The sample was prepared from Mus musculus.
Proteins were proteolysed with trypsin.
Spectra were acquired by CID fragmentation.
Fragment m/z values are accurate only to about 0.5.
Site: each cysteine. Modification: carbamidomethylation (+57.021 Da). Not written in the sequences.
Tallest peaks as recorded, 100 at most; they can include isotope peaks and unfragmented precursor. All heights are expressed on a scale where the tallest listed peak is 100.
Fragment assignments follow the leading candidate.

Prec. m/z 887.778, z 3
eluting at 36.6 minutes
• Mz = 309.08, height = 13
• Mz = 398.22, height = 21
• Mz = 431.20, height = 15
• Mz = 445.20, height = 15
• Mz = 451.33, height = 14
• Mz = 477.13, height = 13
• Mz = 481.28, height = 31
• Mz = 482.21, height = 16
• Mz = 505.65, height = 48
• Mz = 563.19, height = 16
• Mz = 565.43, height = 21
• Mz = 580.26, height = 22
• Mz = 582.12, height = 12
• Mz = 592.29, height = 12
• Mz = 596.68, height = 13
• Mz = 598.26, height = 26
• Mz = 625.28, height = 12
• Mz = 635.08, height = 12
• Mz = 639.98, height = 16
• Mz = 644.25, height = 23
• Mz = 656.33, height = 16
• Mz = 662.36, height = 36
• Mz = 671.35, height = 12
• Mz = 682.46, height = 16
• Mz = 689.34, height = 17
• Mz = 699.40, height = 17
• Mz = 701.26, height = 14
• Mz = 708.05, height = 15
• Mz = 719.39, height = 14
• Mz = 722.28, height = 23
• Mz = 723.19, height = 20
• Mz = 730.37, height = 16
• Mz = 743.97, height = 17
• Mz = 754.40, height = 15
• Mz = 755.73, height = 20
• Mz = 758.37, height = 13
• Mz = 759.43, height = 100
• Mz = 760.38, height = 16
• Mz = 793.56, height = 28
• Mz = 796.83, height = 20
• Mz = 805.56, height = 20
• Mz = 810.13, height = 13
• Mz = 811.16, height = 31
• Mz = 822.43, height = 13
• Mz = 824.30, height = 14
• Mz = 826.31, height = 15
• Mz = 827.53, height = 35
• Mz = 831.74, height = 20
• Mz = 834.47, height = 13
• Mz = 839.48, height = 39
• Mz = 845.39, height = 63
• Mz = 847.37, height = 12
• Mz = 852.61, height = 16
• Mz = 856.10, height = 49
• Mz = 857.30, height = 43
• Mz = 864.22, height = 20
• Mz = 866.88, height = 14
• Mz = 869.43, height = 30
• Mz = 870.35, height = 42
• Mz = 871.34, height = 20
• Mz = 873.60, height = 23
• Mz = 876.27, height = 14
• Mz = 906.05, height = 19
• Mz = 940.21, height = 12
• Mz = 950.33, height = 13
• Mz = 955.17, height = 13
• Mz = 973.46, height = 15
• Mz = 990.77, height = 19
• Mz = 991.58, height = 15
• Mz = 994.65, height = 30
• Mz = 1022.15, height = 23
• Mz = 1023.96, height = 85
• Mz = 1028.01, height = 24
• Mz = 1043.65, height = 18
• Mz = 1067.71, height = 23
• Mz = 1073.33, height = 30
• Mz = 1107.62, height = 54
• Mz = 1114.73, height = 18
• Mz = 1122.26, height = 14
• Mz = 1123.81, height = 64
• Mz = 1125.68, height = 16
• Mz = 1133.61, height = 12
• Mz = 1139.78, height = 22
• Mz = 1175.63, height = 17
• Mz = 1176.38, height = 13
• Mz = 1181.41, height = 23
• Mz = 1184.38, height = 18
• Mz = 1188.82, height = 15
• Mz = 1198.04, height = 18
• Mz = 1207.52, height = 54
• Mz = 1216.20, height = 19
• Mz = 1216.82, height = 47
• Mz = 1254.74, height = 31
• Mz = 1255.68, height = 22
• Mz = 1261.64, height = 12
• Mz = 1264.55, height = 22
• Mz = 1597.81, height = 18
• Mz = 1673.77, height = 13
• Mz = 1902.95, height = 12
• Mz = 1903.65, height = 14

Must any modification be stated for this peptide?
Yes, as follows: a heavy SILAC label on K10, oxidation on M17, a heavy SILAC label on K21 and a heavy SILAC label on K24.

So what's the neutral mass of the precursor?
Taking the proton mass 1.00728 off the m/z and then multiplying by 3 gives 2660.312 Da.

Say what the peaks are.
431.20 (y3); 565.43 (y4); 662.36 (y5); 759.43 (y6); 873.60 (y7); 1107.62 (y9); 1254.74 (y10); 973.46 (y16++); 1023.96 (y17++); 1073.33 (y18++); 1123.81 (y19++); 1216.20 (y22++); 811.16 (y22+++); 1902.95 (b18); 1198.04 (b22++); 398.22 (b5-H2O); 598.26 (b7-H2O); 699.40 (b8-H2O); 1188.82 (b22-H2O++); 760.38 (y6 13C); 1255.68 (y10 13C)

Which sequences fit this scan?
TEGGATVTVK[+6.0201]DDQVFSM[+15.9949]NPPK[+6.0201]YDK[+6.0201]
Estimated confidence: 0.98

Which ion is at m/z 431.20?
Ion: y3. m/z: 431.20. Corresponds to the last 3 residues (YDK), charge 1+.

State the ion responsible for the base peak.
m/z 759.43 = y6; the last 6 residues (PPKYDK), charge 1+.